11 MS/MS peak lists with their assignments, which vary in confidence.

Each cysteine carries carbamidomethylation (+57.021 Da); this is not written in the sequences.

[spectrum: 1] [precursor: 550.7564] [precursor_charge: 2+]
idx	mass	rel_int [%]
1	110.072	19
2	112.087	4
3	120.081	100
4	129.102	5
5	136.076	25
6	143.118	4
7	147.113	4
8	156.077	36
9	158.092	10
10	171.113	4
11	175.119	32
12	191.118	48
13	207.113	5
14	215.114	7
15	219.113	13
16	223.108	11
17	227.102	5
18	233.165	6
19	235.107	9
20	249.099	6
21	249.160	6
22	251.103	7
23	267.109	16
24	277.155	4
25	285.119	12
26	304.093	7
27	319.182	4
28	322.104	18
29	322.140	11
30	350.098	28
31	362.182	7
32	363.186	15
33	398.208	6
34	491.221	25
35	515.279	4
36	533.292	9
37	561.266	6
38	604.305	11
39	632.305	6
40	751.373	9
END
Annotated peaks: imm. F = 120.081; a2 = 191.118; y1 = 156.077; imm. Y = 136.076; imm. H = 110.072; y2-H2O = 267.109; b2 = 219.113; y2 = 285.119; int SYA = 322.140; int SY-CO = 223.108; int FS = 235.107; int SY = 251.103; y3 = 398.208; int YL-CO = 249.160; y4 = 561.266; y5 = 632.305; int FS-CO = 207.113; int YL = 277.155
Candidates, best first:
* AFSYAYLEH	0.99
Modifications: none; Formula: C53H69N11O15; Bonds covered: 6 of 8; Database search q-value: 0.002; Neutral mass: 1099.498 Da

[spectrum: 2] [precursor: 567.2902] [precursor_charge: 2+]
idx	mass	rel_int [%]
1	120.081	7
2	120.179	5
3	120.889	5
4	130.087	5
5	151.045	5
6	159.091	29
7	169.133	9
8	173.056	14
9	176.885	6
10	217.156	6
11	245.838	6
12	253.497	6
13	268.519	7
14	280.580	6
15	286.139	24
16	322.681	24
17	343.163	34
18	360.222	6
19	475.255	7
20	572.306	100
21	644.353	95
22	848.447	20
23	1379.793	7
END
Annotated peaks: y6 = 644.353; b3 = 343.163; b2 = 286.139; y6++ = 322.681; y8 = 848.447; b1 = 173.056; imm. F = 120.081
Candidates, best first:
* (carb)-ELGFPGAPFR	0.40
Neutral mass: 1132.566 Da

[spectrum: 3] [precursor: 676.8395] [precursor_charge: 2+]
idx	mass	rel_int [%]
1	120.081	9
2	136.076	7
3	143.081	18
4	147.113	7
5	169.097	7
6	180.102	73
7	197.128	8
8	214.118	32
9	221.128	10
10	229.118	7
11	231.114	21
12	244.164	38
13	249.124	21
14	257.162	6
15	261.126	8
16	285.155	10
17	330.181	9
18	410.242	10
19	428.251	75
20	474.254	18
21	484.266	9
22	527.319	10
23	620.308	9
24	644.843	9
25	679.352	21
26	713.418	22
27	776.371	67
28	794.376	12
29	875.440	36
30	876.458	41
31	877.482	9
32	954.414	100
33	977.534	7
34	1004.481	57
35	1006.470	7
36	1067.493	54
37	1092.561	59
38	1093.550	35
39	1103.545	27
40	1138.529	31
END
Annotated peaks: y6 = 776.371; y8 = 1004.481; y7 = 875.440; y9 = 1103.545; b2 = 249.124; b2-H2O = 231.114; a2 = 221.128; y4 = 484.266; imm. F = 120.081; b3-H2O = 330.181; imm. Y = 136.076
Candidates, best first:
* FTVEVYETHAR at M+1	0.99
Modifications: none; Formula: C61H90N16O19; Bonds covered: 5 of 10; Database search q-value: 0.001; Neutral mass: 1351.664 Da (M+1 peak)

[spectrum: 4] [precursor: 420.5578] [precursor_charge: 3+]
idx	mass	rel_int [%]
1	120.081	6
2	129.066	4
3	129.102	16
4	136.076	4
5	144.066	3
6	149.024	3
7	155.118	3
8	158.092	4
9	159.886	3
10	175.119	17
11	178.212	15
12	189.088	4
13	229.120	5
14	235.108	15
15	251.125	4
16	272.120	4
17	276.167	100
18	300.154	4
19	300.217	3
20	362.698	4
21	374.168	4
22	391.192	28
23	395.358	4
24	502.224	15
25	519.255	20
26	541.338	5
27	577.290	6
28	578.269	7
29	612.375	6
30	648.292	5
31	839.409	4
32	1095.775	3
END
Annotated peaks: y2 = 276.167; y3 = 391.192; y4 = 519.255; y1 = 175.119; y4-NH3 = 502.224; b6 = 612.375; b5 = 541.338; int VE = 229.120; y5 = 648.292; y1-NH3 = 158.092; int VEA = 300.154; b7-NH3++ = 362.698; y3-NH3 = 374.168; y4-H2O++ = 251.125
Candidates, best first:
* LKVEAAEQN(deam)TR	0.98
Modifications: deamidation on N9; Formula: C52H90N16O20; Bonds covered: 6 of 10; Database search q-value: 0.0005; From protein: Insulin-like growth factor 2 mRNA-binding protein 1 isoform X1 (LOC113494044, A0A7E5VI30); Protein positions: 103-113; Protein's organism: Trichoplusia ni; Neutral mass: 1258.652 Da

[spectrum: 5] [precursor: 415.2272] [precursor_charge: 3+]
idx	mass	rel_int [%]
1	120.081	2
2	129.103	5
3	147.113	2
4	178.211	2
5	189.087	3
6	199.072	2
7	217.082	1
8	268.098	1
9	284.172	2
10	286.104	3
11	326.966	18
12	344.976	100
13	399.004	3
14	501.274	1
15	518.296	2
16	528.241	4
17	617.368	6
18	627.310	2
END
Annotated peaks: b5 = 617.368; y1-H2O = 129.103; y4 = 528.241; y5 = 627.310; y2 = 284.172; y1 = 147.113; b4 = 518.296; imm. F = 120.081; b4-NH3 = 501.274
Candidates, best first:
* KLFEVVDEHK	0.90
Modifications: none; Formula: C57H90N14O17; Bonds covered: 5 of 9; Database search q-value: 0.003; Neutral mass: 1242.660 Da

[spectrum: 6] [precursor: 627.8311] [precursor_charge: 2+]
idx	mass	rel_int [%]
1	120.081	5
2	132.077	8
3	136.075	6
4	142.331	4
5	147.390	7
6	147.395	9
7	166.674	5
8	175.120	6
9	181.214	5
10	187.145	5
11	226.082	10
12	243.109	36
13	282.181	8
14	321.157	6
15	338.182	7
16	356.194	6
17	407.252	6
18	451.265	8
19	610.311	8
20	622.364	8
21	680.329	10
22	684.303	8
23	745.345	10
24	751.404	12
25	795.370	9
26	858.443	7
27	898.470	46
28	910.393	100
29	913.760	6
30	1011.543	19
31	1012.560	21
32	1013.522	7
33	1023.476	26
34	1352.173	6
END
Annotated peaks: y7 = 898.470; b2 = 243.109; y8 = 1011.543; y6 = 751.404; b2-NH3 = 226.082; y5 = 622.364; b3-H2O = 338.182; b3 = 356.194; imm. F = 120.081
Candidates, best first:
* NQIFESIFQK at M+1	0.85
Modifications: none; Formula: C58H88N14O17; Bonds covered: 4 of 9; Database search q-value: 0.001; Neutral mass: 1253.648 Da (M+1 peak)

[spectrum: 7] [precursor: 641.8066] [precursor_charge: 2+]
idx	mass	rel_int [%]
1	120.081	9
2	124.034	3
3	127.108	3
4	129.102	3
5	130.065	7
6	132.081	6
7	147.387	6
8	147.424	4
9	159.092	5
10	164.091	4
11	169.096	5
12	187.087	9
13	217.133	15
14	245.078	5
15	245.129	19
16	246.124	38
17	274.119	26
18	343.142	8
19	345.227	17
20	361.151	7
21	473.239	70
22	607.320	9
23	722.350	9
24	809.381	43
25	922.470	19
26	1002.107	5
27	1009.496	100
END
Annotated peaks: y9 = 1009.496; y7 = 809.381; a2 = 246.124; b2 = 274.119; y8 = 922.470; y3 = 345.227; y5 = 607.320; y6 = 722.350; imm. F = 120.081; b3-H2O = 343.142; b3 = 361.151; imm. W = 159.092
Candidates, best first:
* SWSLSDFDLGR	0.99
Modifications: none; Formula: C57H83N15O19; Bonds covered: 6 of 10; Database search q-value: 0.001; Neutral mass: 1281.599 Da

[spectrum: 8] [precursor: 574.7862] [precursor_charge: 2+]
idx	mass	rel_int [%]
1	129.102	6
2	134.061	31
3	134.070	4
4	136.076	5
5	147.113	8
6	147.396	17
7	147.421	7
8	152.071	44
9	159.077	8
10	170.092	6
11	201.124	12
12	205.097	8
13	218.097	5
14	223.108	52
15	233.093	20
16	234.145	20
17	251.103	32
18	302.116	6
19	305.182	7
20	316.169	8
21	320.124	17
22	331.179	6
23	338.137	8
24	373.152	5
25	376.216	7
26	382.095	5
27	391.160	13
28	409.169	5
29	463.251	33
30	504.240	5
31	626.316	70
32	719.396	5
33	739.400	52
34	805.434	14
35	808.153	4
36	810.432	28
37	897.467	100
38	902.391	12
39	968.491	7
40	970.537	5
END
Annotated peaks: y7 = 897.467; a2 = 223.108; b2 = 251.103; y6 = 810.432; b2-H2O = 233.093; b3-H2O = 320.124; y1 = 147.113; b3 = 338.137; y1-H2O = 129.102; imm. Y = 136.076
Candidates, best first:
* YSSDYEKKK at M+1	0.25
Neutral mass: 1147.558 Da (M+1 peak)

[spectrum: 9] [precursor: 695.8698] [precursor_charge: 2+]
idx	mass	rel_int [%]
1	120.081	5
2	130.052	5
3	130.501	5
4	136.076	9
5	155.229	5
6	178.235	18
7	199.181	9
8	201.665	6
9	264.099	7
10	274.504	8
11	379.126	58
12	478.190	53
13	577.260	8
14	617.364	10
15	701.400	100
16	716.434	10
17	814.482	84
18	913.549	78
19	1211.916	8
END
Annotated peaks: y6 = 701.400; y7 = 814.482; y8 = 913.549; b3 = 379.126; b4 = 478.190; imm. Y = 136.076; b5 = 577.260; b2 = 264.099
Candidates, best first:
* (carb)-GYDVVLGVQEIR	0.40
Neutral mass: 1389.725 Da

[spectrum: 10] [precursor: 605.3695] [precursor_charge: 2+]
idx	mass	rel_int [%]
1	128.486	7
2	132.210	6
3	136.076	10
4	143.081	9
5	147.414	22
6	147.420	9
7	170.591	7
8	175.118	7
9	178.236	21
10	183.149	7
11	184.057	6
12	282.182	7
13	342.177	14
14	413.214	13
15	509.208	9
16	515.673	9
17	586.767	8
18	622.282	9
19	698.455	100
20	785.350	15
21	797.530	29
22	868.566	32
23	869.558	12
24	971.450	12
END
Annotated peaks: y6 = 698.455; y8 = 868.566; y7 = 797.530; b3 = 342.177; b4 = 413.214; b1 = 143.081; y1 = 175.118
Candidates, best first:
* (carb)-VAQAVPIIISR	0.90
Modifications: carbamylation on the N-terminus; Formula: C54H96N16O15; Bonds covered: 5 of 10; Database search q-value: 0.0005; Neutral mass: 1208.724 Da

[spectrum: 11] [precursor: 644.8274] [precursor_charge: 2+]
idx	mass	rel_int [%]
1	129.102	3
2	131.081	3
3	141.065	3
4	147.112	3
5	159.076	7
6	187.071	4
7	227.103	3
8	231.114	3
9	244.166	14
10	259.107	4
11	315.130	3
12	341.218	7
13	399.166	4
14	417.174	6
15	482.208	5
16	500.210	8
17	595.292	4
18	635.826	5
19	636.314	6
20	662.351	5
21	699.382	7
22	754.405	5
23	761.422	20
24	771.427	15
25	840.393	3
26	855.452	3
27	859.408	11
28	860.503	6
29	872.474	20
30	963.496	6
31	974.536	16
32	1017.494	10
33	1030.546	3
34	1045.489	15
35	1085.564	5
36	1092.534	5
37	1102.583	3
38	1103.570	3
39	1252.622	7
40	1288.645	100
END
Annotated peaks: precursor = 1288.645; y7 = 872.474; b9 = 1045.489; y6 = 771.427; y2 = 244.166; b8 = 859.408; a9 = 1017.494; b5-H2O = 500.210; b4 = 417.174; precursor-NH3++ = 636.314; y6-NH3 = 754.405; precursor-H2O++ = 635.826; b2 = 259.107; b4-H2O = 399.166; y1 = 147.112; y7-NH3 = 855.452; a2 = 231.114; y9 = 1030.546; y1-H2O = 129.102
Candidates, best first:
* Q(-nh3)FGTTQGRWPK	0.75
Neutral mass: 1287.640 Da

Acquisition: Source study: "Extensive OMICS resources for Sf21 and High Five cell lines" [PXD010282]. Species in the dataset: Spodoptera frugiperda and Trichoplusia ni. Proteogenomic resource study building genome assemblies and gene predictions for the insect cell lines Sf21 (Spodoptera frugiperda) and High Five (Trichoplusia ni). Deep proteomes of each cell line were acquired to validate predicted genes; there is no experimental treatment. The digest was prepared with trypsin. The peak lists were processed by MaxQuant, which moves fragments of known charge to their 1+ m/z.